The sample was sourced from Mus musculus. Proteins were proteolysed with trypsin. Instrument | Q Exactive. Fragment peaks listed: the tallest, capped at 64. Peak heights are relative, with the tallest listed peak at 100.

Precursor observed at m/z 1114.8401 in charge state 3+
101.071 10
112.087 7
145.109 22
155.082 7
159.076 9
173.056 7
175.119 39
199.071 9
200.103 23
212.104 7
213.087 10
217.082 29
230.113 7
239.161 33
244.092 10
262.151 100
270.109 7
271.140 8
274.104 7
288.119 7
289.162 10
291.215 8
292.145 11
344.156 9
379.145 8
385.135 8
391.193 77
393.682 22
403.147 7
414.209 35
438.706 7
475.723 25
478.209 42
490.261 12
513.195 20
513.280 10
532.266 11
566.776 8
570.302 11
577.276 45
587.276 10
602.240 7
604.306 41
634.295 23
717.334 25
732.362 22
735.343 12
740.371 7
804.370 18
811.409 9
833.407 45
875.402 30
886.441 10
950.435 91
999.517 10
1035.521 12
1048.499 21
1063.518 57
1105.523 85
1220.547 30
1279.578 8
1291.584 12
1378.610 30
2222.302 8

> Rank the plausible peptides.
(itraq4)-M(ox)ADVGTSAGISEADGAAAQTSADGSQTQNVESR (prob. 0.99)

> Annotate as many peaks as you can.
101.071 is Q immonium; 112.087 is R-NH3 immonium; 145.109 is cleaved tag; 159.076 is internal-GT; 173.056 is internal-DG; 175.119 is y1; 199.071 is internal-SE-H2O; 200.103 is internal-AQ; 212.104 is internal-QT-H2O; 217.082 is internal-SE; 230.113 is internal-QT; 244.092 is internal-ADG; 262.151 is y2; 270.109 is internal-SEA-H2O; 271.140 is internal-AAQ; 274.104 is internal-SAD; 288.119 is internal-SEA; 292.145 is b1; 344.156 is internal-TQN; 391.193 is y3; 403.147 is internal-SEAD; 414.209 is b3-CH4SO; 478.209 is b3; 490.261 is y4; 513.280 is b4-CH4SO; 570.302 is b5-CH4SO; 577.276 is b4; 587.276 is y5-NH3; 604.306 is y5; 634.295 is b5; 717.334 is b6-H2O; 732.362 is y6; 735.343 is b6; 804.370 is y15 2+; 833.407 is y7; 875.402 is y17 2+; 886.441 is b9-CH4SO; 950.435 is b9; 999.517 is b10-CH4SO; 1035.521 is a10; 1048.499 is y9; 1063.518 is b10; 1105.523 is y10; 1220.547 is y11; 1291.584 is y12; 1378.610 is y13